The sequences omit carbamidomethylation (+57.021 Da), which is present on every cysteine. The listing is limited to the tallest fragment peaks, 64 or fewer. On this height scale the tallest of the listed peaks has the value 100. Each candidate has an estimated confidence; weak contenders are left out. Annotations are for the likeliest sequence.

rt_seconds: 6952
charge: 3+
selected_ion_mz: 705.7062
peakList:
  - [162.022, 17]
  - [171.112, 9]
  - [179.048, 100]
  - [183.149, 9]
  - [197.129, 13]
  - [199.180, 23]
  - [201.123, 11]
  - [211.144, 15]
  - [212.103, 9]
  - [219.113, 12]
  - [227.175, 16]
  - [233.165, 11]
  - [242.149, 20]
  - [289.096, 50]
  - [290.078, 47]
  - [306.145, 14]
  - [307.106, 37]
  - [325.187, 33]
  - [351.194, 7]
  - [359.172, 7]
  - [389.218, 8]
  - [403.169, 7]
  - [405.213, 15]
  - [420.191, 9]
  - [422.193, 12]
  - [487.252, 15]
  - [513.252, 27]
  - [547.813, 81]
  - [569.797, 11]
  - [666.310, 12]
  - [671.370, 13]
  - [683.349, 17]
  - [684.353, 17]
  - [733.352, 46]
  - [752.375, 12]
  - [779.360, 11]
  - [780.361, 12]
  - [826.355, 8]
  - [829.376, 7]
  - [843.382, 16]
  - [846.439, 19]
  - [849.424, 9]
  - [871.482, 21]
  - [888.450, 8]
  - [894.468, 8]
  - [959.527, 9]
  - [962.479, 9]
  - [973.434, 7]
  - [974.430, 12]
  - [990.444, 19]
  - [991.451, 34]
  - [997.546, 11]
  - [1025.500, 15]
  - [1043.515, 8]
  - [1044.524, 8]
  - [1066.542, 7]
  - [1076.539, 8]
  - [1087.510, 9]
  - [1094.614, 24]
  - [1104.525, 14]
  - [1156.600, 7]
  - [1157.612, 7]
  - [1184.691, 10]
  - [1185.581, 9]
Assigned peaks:
b10-H2O²⁺ 513.252
b11-H2O²⁺ 569.797
y7 733.352
b8 829.376
y8 846.439
y9 959.527
b10-H2O 1025.500
b10 1043.515
b10 M+1 1044.524
b11 1156.600
b11 M+1 1157.612
Putative peptide: AGSNREDVLTLLLPVMGDSK (moderate)
Measured neutral mass: 2114.097 Da

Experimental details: Organism of origin: Cricetulus griseus. Experimental condition: strain: CHO-K1 (monoclonal antibody producing); material: cells; medium: SFM-II; treatment: 37 °C (no shift). Digestion protease: trypsin. Note that the data were acquired on Orbitrap Eclipse with HCD fragmentation.